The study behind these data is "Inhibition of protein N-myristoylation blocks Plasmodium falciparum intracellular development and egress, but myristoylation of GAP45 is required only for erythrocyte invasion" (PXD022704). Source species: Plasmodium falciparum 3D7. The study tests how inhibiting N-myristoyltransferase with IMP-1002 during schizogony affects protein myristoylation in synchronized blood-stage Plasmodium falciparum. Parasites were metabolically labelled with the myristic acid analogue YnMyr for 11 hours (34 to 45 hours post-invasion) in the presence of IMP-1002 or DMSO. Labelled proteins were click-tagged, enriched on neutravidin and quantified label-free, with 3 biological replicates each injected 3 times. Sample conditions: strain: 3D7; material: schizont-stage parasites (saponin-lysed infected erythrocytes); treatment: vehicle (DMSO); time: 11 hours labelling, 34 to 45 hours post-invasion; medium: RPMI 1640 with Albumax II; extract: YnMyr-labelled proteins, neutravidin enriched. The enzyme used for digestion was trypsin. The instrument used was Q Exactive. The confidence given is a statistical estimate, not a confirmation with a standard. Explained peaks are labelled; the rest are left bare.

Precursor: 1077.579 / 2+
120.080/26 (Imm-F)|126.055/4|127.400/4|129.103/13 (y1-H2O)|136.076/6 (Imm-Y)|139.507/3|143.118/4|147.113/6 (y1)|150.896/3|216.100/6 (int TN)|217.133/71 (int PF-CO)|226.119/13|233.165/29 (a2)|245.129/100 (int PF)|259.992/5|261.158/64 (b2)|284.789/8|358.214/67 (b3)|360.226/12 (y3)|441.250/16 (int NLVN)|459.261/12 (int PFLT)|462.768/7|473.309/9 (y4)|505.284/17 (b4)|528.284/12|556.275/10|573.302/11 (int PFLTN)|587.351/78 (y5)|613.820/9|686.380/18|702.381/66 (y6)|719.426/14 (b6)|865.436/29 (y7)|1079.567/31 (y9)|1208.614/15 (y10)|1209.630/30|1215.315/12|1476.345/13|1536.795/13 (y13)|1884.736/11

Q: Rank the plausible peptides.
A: {"FLPFLTNIETLYN[+0.9840]NLVNK": "95%"}